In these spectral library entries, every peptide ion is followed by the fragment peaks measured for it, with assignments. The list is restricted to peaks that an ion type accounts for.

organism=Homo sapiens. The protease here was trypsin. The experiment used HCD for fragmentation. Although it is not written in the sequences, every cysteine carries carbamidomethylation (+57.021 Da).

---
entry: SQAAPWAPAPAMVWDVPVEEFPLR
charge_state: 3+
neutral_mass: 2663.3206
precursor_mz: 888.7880
peaks:
  - {mz: 104.053, rel: 4, ann: "immonium M"}
  - {mz: 159.092, rel: 16, ann: "immonium W"}
  - {mz: 169.097, rel: 4, ann: "int. AP"}
  - {mz: 169.134, rel: 7, ann: "int. VP-CO"}
  - {mz: 175.119, rel: 3, ann: "y1+"}
  - {mz: 197.129, rel: 5, ann: "int. VP"}
  - {mz: 216.098, rel: 13, ann: "b2+"}
  - {mz: 256.144, rel: 2, ann: "int. PW-CO"}
  - {mz: 284.139, rel: 5, ann: "int. PW"}
  - {mz: 287.135, rel: 27, ann: "b3+"}
  - {mz: 300.137, rel: 4, ann: "int. PAM"}
  - {mz: 302.113, rel: 11, ann: "int. WD"}
  - {mz: 326.171, rel: 3, ann: "int. PVE"}
  - {mz: 330.178, rel: 3, ann: "a4+"}
  - {mz: 337.187, rel: 3, ann: "int. APAP"}
  - {mz: 340.162, rel: 2, ann: "b4-H2O+"}
  - {mz: 341.146, rel: 4, ann: "b4-NH3+"}
  - {mz: 355.177, rel: 9, ann: "int. APW"}
  - {mz: 358.172, rel: 20, ann: "b4+"}
  - {mz: 385.256, rel: 9, ann: "y3+"}
  - {mz: 399.206, rel: 4, ann: "int. PAMV"}
  - {mz: 401.182, rel: 8, ann: "int. VWD"}
  - {mz: 455.216, rel: 3, ann: "int. PVEE"}
  - {mz: 468.228, rel: 4, ann: "int. PAPAM"}
  - {mz: 493.769, rel: 24, ann: "y8++"}
  - {mz: 523.267, rel: 6, ann: "int. PWAPA"}
  - {mz: 532.325, rel: 10, ann: "y4+"}
  - {mz: 543.303, rel: 4, ann: "y9++"}
  - {mz: 567.297, rel: 7, ann: "int. PAPAMV"}
  - {mz: 641.305, rel: 5, ann: "b6+"}
  - {mz: 661.368, rel: 7, ann: "y5+"}
  - {mz: 694.332, rel: 4, ann: "b7-H2O+"}
  - {mz: 700.313, rel: 7, ann: "int. PAMVWD"}
  - {mz: 712.342, rel: 16, ann: "b7+"}
  - {mz: 790.410, rel: 13, ann: "y6+"}
  - {mz: 880.432, rel: 6, ann: "b9+"}
  - {mz: 892.957, rel: 2, ann: "y15++"}
  - {mz: 893.460, rel: 4, ann: "y15++ M+1"}
  - {mz: 977.002, rel: 3, ann: "y17++"}
  - {mz: 977.503, rel: 4, ann: "y17++ M+1"}
  - {mz: 986.531, rel: 100, ann: "y8+"}
  - {mz: 1048.523, rel: 7, ann: "b11+"}
  - {mz: 1085.600, rel: 12, ann: "y9+"}
  - {mz: 1179.563, rel: 7, ann: "b12+"}
  - {mz: 1200.627, rel: 16, ann: "y10+"}
  - {mz: 1278.633, rel: 7, ann: "b13+"}
  - {mz: 1386.708, rel: 12, ann: "y11+"}
  - {mz: 1485.774, rel: 2, ann: "y12+"}
  - {mz: 1486.776, rel: 3, ann: "y12+ M+1"}
Conf.: 99%

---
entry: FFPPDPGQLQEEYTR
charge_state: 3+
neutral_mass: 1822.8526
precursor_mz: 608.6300
peaks:
  - {mz: 120.082, rel: 84, ann: "immonium F"}
  - {mz: 136.077, rel: 28, ann: "immonium Y"}
  - {mz: 175.120, rel: 28, ann: "y1+"}
  - {mz: 267.151, rel: 58, ann: "a2+"}
  - {mz: 283.143, rel: 19, ann: "int. PGQ"}
  - {mz: 295.147, rel: 21, ann: "b2+"}
  - {mz: 310.143, rel: 69, ann: "int. PPD"}
  - {mz: 404.189, rel: 23, ann: "y6-H2O++"}
  - {mz: 439.230, rel: 35, ann: "y3+"}
  - {mz: 464.214, rel: 16, ann: "int. PPDPG"}
  - {mz: 568.275, rel: 42, ann: "y4+"}
  - {mz: 592.279, rel: 66, ann: "int. PPDPGQ"}
  - {mz: 610.801, rel: 24, ann: "y10++"}
  - {mz: 697.321, rel: 100, ann: "y5+"}
  - {mz: 756.860, rel: 17, ann: "y13-NH3++"}
  - {mz: 765.369, rel: 78, ann: "y13++"}
  - {mz: 807.357, rel: 10, ann: "y6-H2O+"}
  - {mz: 808.355, rel: 20, ann: "y6-NH3+"}
  - {mz: 886.426, rel: 19, ann: "b8+"}
  - {mz: 938.472, rel: 34, ann: "y7+"}
  - {mz: 1220.607, rel: 24, ann: "y10+"}
Conf.: 99%

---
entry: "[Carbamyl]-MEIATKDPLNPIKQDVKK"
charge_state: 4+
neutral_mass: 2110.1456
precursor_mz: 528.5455
peaks:
  - {mz: 102.055, rel: 12, ann: "immonium E"}
  - {mz: 104.053, rel: 90, ann: "immonium M"}
  - {mz: 129.102, rel: 100, ann: "y1-H2O+"}
  - {mz: 130.086, rel: 22, ann: "y1-NH3+"}
  - {mz: 147.059, rel: 49, ann: "a1+"}
  - {mz: 147.113, rel: 37, ann: "y1+"}
  - {mz: 157.134, rel: 12, ann: "int. IA-CO"}
  - {mz: 175.054, rel: 67, ann: "b1+"}
  - {mz: 185.128, rel: 19, ann: "int. IA"}
  - {mz: 215.139, rel: 38, ann: "int. EI-CO"}
  - {mz: 243.134, rel: 13, ann: "int. EI"}
  - {mz: 249.160, rel: 12, ann: "y6+++"}
  - {mz: 275.208, rel: 12, ann: "y2+"}
  - {mz: 304.097, rel: 25, ann: "b2+"}
  - {mz: 325.187, rel: 11, ann: "int. PLN"}
  - {mz: 374.276, rel: 21, ann: "y3+"}
  - {mz: 416.214, rel: 17, ann: "int. ATKD"}
  - {mz: 478.301, rel: 36, ann: "y8++"}
  - {mz: 513.257, rel: 17, ann: "b9-NH3++"}
  - {mz: 535.325, rel: 20, ann: "y9++"}
  - {mz: 541.985, rel: 11, ann: "y14+++"}
  - {mz: 542.322, rel: 14, ann: "y14+++ M+1"}
  - {mz: 565.665, rel: 42, ann: "y15+++"}
  - {mz: 603.361, rel: 34, ann: "y16+++"}
  - {mz: 617.363, rel: 13, ann: "y5+"}
  - {mz: 640.388, rel: 64, ann: "y11++"}
  - {mz: 646.375, rel: 36, ann: "y17+++"}
  - {mz: 697.903, rel: 24, ann: "y12++"}
  - {mz: 698.405, rel: 27, ann: "y12++ M+1"}
  - {mz: 745.457, rel: 31, ann: "y6+"}
  - {mz: 761.953, rel: 13, ann: "y13++"}
  - {mz: 762.461, rel: 15, ann: "y13++ M+1"}
  - {mz: 812.476, rel: 16, ann: "y14++"}
  - {mz: 847.994, rel: 25, ann: "y15++"}
  - {mz: 955.595, rel: 28, ann: "y8+"}
Conf.: 99%